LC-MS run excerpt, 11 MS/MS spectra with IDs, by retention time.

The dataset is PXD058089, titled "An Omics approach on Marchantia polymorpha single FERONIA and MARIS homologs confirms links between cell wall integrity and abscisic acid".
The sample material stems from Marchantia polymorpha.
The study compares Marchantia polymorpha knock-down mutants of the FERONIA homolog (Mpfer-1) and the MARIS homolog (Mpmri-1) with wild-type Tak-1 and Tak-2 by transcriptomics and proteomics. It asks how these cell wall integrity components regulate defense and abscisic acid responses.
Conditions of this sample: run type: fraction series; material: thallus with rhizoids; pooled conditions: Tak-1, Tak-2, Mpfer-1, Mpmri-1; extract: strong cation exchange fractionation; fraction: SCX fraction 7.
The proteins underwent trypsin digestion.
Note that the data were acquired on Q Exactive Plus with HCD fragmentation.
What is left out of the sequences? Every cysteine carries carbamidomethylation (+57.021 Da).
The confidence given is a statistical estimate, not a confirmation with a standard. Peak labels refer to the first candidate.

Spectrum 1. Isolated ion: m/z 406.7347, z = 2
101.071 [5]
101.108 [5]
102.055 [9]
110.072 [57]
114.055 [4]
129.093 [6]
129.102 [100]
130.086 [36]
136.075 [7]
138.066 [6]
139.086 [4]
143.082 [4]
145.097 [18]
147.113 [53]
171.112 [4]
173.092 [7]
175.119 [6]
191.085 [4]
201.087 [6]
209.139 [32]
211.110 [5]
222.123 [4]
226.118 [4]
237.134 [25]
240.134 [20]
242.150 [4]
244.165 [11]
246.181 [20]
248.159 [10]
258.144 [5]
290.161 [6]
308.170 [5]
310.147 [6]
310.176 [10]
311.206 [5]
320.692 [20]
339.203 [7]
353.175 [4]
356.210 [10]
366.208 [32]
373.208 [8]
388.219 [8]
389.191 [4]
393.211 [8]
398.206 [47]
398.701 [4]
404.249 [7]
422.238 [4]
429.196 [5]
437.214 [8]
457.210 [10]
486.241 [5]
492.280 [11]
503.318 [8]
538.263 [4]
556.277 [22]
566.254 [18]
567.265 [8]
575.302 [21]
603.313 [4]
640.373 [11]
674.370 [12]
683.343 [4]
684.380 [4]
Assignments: 147.113 -> y1+, 246.181 -> y2+, 404.249 -> y4+, 503.318 -> y5+, 640.373 -> y6+, 320.692 -> y6++, 356.210 -> y7++, 173.092 -> b2+, 310.147 -> b3+, 129.102 -> y1-H2O+, 130.086 -> y1-NH3+, 145.097 -> a2+, 240.134 -> int(VAS-H2O), 258.144 -> int(VAS), 308.170 -> int(AHV), 101.108 -> imm(K), 110.072 -> imm(H)
Assignment: TAHVASVK [99%]

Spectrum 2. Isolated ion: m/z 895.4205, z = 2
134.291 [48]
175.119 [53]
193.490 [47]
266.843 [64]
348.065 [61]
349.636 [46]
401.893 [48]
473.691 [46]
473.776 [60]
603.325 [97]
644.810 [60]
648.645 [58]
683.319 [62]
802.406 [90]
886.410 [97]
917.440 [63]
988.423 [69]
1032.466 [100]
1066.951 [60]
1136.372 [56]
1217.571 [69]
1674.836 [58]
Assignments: 175.119 -> y1+, 603.325 -> y5+, 802.406 -> y7+, 917.440 -> y8+, 1032.466 -> y9+, 1217.571 -> y11+, 644.810 -> y12++, 988.423 -> b10+, 886.410 -> precursor-H2O++
Assignment: VGSEEAGKDDAQEGNKR [90%]

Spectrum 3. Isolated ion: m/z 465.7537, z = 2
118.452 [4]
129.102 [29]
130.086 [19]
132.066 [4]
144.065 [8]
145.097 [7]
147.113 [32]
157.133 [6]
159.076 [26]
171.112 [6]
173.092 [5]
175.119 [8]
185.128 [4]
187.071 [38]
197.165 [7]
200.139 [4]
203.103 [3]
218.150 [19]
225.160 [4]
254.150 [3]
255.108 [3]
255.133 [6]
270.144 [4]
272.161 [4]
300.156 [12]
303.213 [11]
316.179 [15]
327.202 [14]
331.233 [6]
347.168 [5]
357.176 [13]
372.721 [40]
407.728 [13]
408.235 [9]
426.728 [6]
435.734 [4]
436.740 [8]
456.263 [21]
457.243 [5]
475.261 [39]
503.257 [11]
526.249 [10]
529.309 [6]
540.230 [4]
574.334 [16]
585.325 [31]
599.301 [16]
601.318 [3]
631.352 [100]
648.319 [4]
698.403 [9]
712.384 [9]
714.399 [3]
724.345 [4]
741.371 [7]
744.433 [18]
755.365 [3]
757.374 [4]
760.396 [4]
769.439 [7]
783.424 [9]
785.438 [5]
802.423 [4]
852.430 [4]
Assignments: 147.113 -> y1+, 303.213 -> y2+, 475.261 -> y4+, 574.334 -> y5+, 631.352 -> y6+, 316.179 -> y6++, 744.433 -> y7+, 372.721 -> y7++, 408.235 -> y8++, 187.071 -> b2+, 300.156 -> b3+, 357.176 -> b4+, 129.102 -> y1-H2O+, 130.086 -> y1-NH3+, 159.076 -> a2+, 272.161 -> a3+, 457.243 -> precursor-NH3++, 157.133 -> int(AL-CO), 171.112 -> int(LG), 185.128 -> int(AL), 327.202 -> int(LGVG)
Assignment: DALGVGDRK [99%]

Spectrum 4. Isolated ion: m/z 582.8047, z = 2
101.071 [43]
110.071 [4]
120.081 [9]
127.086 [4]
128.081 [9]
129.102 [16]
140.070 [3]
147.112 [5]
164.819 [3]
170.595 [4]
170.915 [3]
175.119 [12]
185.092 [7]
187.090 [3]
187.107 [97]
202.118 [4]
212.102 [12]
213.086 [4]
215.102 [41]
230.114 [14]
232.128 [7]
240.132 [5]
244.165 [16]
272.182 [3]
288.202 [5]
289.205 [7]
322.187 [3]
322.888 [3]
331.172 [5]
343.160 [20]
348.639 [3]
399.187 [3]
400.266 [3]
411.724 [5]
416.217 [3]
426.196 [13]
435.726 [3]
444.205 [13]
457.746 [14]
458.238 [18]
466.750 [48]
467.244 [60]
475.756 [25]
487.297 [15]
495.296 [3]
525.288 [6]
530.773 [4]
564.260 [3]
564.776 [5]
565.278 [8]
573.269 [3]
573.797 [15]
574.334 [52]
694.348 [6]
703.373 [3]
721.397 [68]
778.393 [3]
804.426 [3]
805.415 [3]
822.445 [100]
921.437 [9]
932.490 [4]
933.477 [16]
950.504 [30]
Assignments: 147.112 -> y1+, 244.165 -> y2+, 400.266 -> y3+, 487.297 -> y4+, 574.334 -> y5+, 721.397 -> y6+, 822.445 -> y7+, 411.724 -> y7++, 950.504 -> y8+, 475.756 -> y8++, 525.288 -> y9++, 215.102 -> b2+, 343.160 -> b3+, 444.205 -> b4+, 921.437 -> b8+, 129.102 -> y1-H2O+, 804.426 -> y7-H2O+, 805.415 -> y7-NH3+, 932.490 -> y8-H2O+, 933.477 -> y8-NH3+, 466.750 -> y8-H2O++, 467.244 -> y8-NH3++, 426.196 -> b4-H2O+, 573.269 -> b5-H2O+, 187.107 -> a2+, 573.797 -> precursor-H2O++, 202.118 -> int(QT-CO), 212.102 -> int(QT-H2O), 230.114 -> int(QT), 331.172 -> int(SSR), 101.071 -> imm(Q), 120.081 -> imm(F)
Assignment: DVQTFSSRPK [99%]

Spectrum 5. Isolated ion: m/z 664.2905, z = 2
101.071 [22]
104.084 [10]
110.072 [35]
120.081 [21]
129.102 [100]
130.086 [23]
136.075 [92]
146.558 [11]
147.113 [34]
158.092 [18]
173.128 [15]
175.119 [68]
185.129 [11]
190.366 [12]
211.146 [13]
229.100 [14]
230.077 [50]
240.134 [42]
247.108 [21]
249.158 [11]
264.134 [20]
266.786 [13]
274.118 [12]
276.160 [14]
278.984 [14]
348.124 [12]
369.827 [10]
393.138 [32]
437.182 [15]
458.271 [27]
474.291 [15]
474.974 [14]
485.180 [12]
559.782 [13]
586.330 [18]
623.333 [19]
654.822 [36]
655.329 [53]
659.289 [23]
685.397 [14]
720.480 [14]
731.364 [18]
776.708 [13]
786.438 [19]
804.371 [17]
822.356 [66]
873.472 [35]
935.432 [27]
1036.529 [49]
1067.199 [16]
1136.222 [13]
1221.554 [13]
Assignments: 175.119 -> y1+, 659.289 -> y5+, 822.356 -> y6+, 935.432 -> y7+, 230.077 -> b2+, 393.138 -> b3+, 158.092 -> y1-NH3+, 485.180 -> int(MEHS), 110.072 -> imm(H), 136.075 -> imm(Y)
Assignment: DNYLYMEHSR [98%]

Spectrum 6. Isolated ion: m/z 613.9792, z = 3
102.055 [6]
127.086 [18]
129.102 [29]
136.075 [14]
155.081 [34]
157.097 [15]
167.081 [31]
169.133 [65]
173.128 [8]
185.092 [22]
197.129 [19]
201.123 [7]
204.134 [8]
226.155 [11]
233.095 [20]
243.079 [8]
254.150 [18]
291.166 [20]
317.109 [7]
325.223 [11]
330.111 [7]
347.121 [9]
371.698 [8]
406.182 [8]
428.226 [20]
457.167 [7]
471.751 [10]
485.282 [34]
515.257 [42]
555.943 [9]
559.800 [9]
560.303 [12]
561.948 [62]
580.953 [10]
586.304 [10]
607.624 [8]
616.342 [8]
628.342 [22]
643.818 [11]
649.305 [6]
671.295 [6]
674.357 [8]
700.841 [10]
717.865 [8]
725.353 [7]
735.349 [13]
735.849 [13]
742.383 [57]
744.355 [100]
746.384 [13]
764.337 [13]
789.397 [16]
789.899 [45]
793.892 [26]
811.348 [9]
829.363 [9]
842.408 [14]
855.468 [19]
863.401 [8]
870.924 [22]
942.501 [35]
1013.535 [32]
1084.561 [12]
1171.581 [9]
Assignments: 204.134 -> y2+, 291.166 -> y3+, 428.226 -> y4+, 515.257 -> y5+, 628.342 -> y6+, 742.383 -> y7+, 371.698 -> y7++, 855.468 -> y8+, 942.501 -> y9+, 471.751 -> y9++, 1013.535 -> y10+, 1084.561 -> y11+, 586.304 -> y12++, 643.818 -> y13++, 700.841 -> y14++, 744.355 -> y15++, 793.892 -> y16++, 842.408 -> y17++, 561.948 -> y17+++, 870.924 -> y18++, 580.953 -> y18+++, 157.097 -> b2+, 254.150 -> b3+, 725.353 -> y7-NH3+, 735.349 -> y15-H2O++, 735.849 -> y15-NH3++, 129.102 -> a2+, 226.155 -> a3+, 127.086 -> int(GP-CO), 155.081 -> int(GP), 169.133 -> int(PV-CO), 173.128 -> int(SL-CO), 197.129 -> int(PV), 201.123 -> int(SL), 317.109 -> int(SND)
Assignment: VGPVSNDSAASLNISHSGK [99%]

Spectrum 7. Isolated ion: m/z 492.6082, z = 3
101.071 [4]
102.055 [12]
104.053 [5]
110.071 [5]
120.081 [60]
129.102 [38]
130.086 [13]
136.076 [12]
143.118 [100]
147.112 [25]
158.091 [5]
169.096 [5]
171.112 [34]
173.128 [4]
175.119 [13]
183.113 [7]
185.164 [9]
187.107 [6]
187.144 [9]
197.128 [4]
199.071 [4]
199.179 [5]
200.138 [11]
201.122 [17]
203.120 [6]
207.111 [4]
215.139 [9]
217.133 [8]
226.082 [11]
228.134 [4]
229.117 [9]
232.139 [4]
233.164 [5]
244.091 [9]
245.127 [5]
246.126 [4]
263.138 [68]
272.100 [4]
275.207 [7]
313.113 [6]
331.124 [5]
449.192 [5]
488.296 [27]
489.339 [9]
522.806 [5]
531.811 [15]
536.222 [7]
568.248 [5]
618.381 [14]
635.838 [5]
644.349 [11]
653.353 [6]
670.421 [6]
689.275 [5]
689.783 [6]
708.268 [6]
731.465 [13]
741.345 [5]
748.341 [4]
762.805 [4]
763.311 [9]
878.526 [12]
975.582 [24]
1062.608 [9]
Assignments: 147.112 -> y1+, 275.207 -> y2+, 489.339 -> y4+, 618.381 -> y5+, 731.465 -> y6+, 878.526 -> y7+, 975.582 -> y8+, 488.296 -> y8++, 1062.608 -> y9+, 531.811 -> y9++, 653.353 -> y11++, 171.112 -> b2+, 129.102 -> y1-H2O+, 130.086 -> y1-NH3+, 522.806 -> y9-H2O++, 644.349 -> y11-H2O++, 143.118 -> a2+, 187.144 -> int(TL-CO), 197.128 -> int(TL-H2O), 201.122 -> int(VE-CO), 215.139 -> int(TL), 217.133 -> int(PF-CO), 226.082 -> int(EN-H2O), 229.117 -> int(VE), 244.091 -> int(EN), 245.127 -> int(PF), 313.113 -> int(ENS-H2O), 331.124 -> int(ENS), 102.055 -> imm(E), 120.081 -> imm(F)
Assignment: AVENSPFLETLKK [99%]

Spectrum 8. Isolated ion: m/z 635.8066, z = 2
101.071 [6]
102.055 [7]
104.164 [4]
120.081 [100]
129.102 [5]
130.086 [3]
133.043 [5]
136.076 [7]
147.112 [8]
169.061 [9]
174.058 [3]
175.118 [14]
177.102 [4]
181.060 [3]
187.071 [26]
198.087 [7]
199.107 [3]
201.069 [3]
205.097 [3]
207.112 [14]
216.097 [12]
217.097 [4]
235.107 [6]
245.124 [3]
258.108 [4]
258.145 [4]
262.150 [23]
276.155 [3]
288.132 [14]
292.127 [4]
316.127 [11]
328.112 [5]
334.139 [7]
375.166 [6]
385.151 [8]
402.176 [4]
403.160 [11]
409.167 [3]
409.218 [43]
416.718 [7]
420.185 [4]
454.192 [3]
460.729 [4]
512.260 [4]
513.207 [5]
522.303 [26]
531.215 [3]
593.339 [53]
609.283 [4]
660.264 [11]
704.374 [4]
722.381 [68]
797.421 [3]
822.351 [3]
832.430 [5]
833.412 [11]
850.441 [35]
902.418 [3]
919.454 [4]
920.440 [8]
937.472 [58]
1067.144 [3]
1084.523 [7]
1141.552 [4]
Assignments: 175.118 -> y1+, 262.150 -> y2+, 409.218 -> y3+, 522.303 -> y4+, 593.339 -> y5+, 722.381 -> y6+, 850.441 -> y7+, 937.472 -> y8+, 1141.552 -> y10+, 187.071 -> b2+, 334.139 -> b3+, 245.124 -> y2-NH3+, 704.374 -> y6-H2O+, 832.430 -> y7-H2O+, 833.412 -> y7-NH3+, 416.718 -> y7-H2O++, 919.454 -> y8-H2O+, 920.440 -> y8-NH3+, 460.729 -> y8-NH3++, 169.061 -> b2-H2O+, 316.127 -> b3-H2O+, 403.160 -> b4-H2O+, 531.215 -> b5-H2O+, 660.264 -> b6-H2O+, 102.055 -> a1+, 177.102 -> int(GF-CO), 198.087 -> int(SQ-H2O), 205.097 -> int(GF), 207.112 -> int(FS-CO), 216.097 -> int(SQ), 217.097 -> int(FS-H2O), 235.107 -> int(FS), 258.108 -> int(QE), 292.127 -> int(GFS), 420.185 -> int(GFSQ), 101.071 -> imm(Q), 120.081 -> imm(F)
Assignment: EGFSQEALFSR [99%]

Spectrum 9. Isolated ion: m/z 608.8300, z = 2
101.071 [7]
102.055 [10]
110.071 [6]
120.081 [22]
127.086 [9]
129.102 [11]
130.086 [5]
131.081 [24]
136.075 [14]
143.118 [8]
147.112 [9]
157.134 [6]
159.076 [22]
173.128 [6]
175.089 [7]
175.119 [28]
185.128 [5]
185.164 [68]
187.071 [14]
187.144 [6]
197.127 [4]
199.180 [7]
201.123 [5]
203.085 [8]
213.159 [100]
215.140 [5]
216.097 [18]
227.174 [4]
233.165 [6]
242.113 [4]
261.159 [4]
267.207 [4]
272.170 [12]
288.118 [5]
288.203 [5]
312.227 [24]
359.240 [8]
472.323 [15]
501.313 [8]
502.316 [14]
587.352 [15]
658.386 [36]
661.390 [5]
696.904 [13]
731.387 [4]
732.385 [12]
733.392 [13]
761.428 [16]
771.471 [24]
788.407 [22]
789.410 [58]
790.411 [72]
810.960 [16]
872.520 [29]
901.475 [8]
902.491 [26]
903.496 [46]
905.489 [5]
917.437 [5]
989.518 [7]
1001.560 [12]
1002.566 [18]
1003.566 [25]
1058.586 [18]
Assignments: 175.119 -> y1+, 288.203 -> y2+, 359.240 -> y3+, 472.323 -> y4+, 587.352 -> y5+, 658.386 -> y6+, 771.471 -> y7+, 872.520 -> y8+, 1001.560 -> y9+, 1058.586 -> y10+, 159.076 -> b2+, 216.097 -> b3+, 131.081 -> a2+, 288.118 -> int(GET), 102.055 -> imm(E)
Assignment: SAGETLADIAIR [99%]

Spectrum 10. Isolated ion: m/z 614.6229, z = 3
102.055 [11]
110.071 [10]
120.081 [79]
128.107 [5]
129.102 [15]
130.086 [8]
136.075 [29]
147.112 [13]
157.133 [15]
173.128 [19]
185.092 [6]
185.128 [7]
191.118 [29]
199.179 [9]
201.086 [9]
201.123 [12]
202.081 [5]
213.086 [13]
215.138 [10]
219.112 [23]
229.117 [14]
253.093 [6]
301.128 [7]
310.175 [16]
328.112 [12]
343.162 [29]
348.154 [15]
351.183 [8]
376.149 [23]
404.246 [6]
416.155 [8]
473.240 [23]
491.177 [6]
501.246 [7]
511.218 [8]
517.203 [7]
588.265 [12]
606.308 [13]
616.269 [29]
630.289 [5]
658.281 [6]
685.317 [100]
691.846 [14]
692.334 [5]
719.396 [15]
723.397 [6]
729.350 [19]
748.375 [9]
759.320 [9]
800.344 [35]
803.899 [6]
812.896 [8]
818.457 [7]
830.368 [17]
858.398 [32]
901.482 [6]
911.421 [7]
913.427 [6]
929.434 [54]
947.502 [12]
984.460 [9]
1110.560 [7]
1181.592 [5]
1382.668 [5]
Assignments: 147.112 -> y1+, 310.175 -> y2+, 473.240 -> y3+, 588.265 -> y4+, 685.317 -> y5+, 343.162 -> y5++, 800.344 -> y6+, 913.427 -> y7+, 984.460 -> y8+, 201.123 -> b2+, 501.246 -> b4+, 616.269 -> b5+, 729.350 -> b6+, 858.398 -> b7+, 929.434 -> b8+, 129.102 -> y1-H2O+, 130.086 -> y1-NH3+, 911.421 -> b8-H2O+, 173.128 -> a2+, 157.133 -> int(AI-CO), 185.092 -> int(DP-CO), 185.128 -> int(AI), 201.086 -> int(EA), 213.086 -> int(DP), 229.117 -> int(DI), 253.093 -> int(HD), 301.128 -> int(YH), 328.112 -> int(DPD), 376.149 -> int(PDY), 416.155 -> int(YHD), 491.177 -> int(DPDY), 517.203 -> int(TYHD), 102.055 -> imm(E), 110.071 -> imm(H), 136.075 -> imm(Y)
Assignment: VTYHDIEAIDPDYYK [99%]
Likely interfering peptide: FAEISNAYEVLSDKEK (3+), giving 219.112 -> b2+, 348.154 -> b3+, 404.246 -> y3+, 606.308 -> y5+, 719.396 -> y6+, 818.457 -> y7+, 947.502 -> y8+, 1110.560 -> y9+, 1382.668 -> y12+

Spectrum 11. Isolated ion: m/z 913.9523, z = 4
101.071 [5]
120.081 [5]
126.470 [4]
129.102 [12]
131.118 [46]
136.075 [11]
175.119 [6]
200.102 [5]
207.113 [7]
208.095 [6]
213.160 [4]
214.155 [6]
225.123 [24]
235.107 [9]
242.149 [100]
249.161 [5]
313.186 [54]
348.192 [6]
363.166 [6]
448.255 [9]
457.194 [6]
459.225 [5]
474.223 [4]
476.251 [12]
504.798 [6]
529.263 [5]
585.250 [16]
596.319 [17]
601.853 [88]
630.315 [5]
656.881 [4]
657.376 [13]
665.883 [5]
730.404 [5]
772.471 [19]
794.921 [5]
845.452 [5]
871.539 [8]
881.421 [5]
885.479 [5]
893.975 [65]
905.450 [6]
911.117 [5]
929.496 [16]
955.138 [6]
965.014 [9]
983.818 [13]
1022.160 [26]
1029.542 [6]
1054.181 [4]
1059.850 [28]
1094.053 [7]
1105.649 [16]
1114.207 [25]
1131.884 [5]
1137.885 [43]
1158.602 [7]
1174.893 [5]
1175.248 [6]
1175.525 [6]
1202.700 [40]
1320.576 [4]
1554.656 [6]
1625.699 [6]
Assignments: 175.119 -> y1+, 772.471 -> y8+, 871.539 -> y9+, 504.798 -> y10++, 1105.649 -> y11+, 1202.700 -> y12+, 601.853 -> y12++, 665.883 -> y13++, 730.404 -> y14++, 794.921 -> y15++, 845.452 -> y16++, 893.975 -> y17++, 596.319 -> y17+++, 929.496 -> y18++, 965.014 -> y19++, 1029.542 -> y20++, 1094.053 -> y21++, 911.117 -> y26+++, 983.818 -> y28+++, 1022.160 -> y29+++, 1059.850 -> y30+++, 1114.207 -> y31+++, 1137.885 -> y32+++, 242.149 -> b2+, 313.186 -> b3+, 476.251 -> b4+, 656.881 -> y13-H2O++, 657.376 -> y13-NH3++, 225.123 -> b2-NH3+, 459.225 -> b4-NH3+, 1320.576 -> b12-H2O+, 214.155 -> a2+, 448.255 -> a4+, 200.102 -> int(QA), 207.113 -> int(AY-CO), 235.107 -> int(AY), 348.192 -> int(AYI), 363.166 -> int(QAY), 457.194 -> int(PTEE), 585.250 -> int(PTEEQ), 101.071 -> imm(Q), 136.075 -> imm(Y)
Assignment: LQAYIDSMEDATKEEAAPTEEQPPHVAAGALLTR [99%]